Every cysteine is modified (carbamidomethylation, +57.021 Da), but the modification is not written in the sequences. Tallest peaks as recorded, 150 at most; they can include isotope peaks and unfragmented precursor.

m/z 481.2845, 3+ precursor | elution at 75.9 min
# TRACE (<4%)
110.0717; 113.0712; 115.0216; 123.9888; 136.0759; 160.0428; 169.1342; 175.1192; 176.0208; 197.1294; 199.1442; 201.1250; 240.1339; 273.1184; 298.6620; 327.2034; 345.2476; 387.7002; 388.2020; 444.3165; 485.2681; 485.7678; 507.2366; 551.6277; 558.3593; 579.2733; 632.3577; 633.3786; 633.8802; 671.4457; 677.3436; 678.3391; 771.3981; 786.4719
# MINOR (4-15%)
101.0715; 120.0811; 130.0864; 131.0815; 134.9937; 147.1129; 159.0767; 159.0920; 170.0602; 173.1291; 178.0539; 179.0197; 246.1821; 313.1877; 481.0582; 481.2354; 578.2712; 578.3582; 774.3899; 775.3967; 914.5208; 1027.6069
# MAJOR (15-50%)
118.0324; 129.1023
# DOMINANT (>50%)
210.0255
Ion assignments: 129.1023 y_1-H2O+, 131.0815 a_2+, 147.1129 y_1+, 1027.6069 y_9+, 914.5208 y_8+, 246.1821 y_2+, 101.0715 imm Q, 159.0767 b_2+, 578.3582 y_10++, 130.0864 y_1-NH3+, 173.1291 y_3++, 313.1877 internal NVV, 786.4719 y_7+, 558.3593 y_5+, 633.3786 y_11-H2O++, 633.8802 y_11-H2O++ 13C, 345.2476 y_3+, 485.2681 internal KIQD, 671.4457 y_6+, 771.3981 b_7+, 444.3165 y_4+, 327.2034 internal LNV
Leading candidate: ASQKIQDLNVVVK [99%]
Theoretical neutral mass: 1440.8300 Da; Error: +1.1 ppm; Cleavages seen: 11 of 12; Taxon: Drosophila melanogaster; Precursor neutral mass: 1440.832 Da

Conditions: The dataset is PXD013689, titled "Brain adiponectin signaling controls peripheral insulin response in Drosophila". Taxonomy: Drosophila melanogaster. Sample conditions: material: whole larvae lysate; extract: anti-Myc immunoprecipitation. Digestion enzyme: trypsin. The experiment used Q Exactive as its mass spectrometer.